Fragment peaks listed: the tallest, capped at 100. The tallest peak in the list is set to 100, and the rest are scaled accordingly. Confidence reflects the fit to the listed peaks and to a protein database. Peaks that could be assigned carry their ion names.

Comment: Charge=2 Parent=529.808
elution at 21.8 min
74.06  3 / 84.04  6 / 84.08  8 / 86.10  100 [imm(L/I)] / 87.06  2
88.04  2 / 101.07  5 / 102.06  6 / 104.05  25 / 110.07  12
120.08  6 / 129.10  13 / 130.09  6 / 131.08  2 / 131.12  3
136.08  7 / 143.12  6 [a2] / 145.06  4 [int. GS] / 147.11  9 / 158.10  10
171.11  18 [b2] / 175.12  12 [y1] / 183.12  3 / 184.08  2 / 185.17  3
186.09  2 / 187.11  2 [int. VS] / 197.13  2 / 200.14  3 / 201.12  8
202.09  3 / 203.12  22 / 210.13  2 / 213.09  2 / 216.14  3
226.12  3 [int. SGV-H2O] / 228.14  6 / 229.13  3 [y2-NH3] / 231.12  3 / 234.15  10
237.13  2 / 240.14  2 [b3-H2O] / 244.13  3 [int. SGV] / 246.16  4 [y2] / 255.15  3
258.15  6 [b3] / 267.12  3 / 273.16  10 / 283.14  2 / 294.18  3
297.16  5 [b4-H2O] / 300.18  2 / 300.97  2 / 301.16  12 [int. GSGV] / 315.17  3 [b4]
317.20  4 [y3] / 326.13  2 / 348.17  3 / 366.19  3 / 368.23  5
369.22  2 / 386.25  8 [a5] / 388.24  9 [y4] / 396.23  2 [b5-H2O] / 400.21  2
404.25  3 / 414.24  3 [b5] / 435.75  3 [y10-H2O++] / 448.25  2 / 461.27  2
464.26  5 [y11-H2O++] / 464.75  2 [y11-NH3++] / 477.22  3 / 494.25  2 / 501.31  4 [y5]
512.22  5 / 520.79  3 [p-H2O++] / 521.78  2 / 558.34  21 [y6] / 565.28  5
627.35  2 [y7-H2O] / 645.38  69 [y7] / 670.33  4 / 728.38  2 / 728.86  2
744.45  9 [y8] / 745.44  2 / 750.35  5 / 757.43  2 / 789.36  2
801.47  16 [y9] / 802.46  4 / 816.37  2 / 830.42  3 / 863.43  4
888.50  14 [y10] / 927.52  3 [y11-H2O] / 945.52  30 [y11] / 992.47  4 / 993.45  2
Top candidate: IGSGVSGLAAAR
Confidence: 0.99
Alternatives: none close
PTMs: none | Chemical formula: C44H79N15O15 | Intensity explained: 56% | Protein's organism: Homo sapiens | Precursor neutral mass: 1057.601 Da | Peptide ends: one end was not made by the enzyme | Residues whose order the peaks leave open: none

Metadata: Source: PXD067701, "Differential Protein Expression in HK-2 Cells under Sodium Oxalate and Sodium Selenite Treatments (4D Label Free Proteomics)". The sample was prepared from Homo sapiens. Digestion of the proteins employed trypsin. The spectra come from Q Exactive, and fragmentation was by HCD.